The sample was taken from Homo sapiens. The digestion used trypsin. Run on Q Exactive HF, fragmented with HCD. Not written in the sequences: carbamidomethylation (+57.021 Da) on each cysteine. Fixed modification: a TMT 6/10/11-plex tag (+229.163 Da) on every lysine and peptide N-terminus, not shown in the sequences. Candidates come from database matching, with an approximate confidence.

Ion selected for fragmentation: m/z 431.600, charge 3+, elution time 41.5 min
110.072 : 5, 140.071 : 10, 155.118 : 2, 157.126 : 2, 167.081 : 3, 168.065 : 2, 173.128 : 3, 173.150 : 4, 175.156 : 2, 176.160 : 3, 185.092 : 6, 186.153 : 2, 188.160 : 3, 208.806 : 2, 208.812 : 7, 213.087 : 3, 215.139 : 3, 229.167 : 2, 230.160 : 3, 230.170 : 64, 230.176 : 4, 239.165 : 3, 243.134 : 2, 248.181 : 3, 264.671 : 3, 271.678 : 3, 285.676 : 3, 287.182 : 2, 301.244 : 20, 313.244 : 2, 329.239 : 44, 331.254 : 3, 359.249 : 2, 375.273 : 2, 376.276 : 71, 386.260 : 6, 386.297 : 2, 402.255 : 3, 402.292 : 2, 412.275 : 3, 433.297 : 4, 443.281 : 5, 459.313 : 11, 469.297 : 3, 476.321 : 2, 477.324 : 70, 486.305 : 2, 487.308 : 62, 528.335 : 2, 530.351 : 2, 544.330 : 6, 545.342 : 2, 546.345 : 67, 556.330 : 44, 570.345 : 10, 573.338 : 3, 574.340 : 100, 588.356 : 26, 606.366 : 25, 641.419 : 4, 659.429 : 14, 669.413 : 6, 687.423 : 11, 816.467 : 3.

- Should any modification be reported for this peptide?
  None to report.

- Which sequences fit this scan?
  VTGSLETK (prob. 99%)

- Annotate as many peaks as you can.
  - 376.28: y1
- 477.32: y2
- 239.17: y2^2+
- 606.37: y3
- 329.24: b1
- 487.31: b3
- 574.34: b4
- 687.42: b5
- 816.47: b6
- 359.25: y1-17
- 230.16: y2-18^2+
- 588.36: y3-18
- 412.28: b2-18
- 469.30: b3-18
- 556.33: b4-18
- 669.41: b5-18
- 301.24: a1
- 402.29: a2
- 459.31: a3
- 546.35: a4
- 659.43: a5
- 215.14: int LE-28
- 243.13: int LE
- 230.17: cleaved tag

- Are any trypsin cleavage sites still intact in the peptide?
  There are none.